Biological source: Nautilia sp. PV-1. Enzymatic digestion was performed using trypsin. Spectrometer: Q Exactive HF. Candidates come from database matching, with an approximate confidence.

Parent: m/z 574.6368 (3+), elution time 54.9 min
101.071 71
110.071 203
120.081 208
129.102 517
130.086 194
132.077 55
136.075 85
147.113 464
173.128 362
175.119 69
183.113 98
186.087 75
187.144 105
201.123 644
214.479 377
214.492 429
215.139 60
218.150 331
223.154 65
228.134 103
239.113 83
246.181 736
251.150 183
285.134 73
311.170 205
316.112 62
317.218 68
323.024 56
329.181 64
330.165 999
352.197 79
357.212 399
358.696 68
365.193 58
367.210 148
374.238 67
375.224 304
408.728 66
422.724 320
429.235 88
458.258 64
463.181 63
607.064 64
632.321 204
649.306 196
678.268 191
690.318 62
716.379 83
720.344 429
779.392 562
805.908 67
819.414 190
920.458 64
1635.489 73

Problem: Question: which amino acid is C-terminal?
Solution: Lysine (K)

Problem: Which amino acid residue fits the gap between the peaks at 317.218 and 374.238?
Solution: The spacing of 57.020 matches glycine (G), whose residue mass is 57.021.

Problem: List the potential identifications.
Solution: ITHLHNQVFEEGVAK, probability 99%

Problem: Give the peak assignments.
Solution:
101.071 Imm-Q
110.071 Imm-H
120.081 Imm-F
129.102 y1-H2O
130.086 y1-NH3
147.113 y1
187.144 a2
201.123 y2-NH3
215.139 b2
218.150 y2
228.134 internal GVA
316.112 internal EEG
317.218 y3
352.197 b3
357.212 y4-NH3
358.696 b6(2+)
365.193 internal LHN
374.238 y4
422.724 b7(2+)
463.181 internal FEEG
632.321 y6
716.379 b6
779.392 y7

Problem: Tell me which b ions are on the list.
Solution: b2, b3, b6 and b7.

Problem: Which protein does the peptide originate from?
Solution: Fumarate reductase iron-sulfur subunit (NAMH_1052, B9L9Z3, Nautilia profundicola), residues 228 to 242.

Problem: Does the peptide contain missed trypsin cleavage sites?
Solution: There are none.

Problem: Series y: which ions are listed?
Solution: y1, y2, y3, y4, y6 and y7.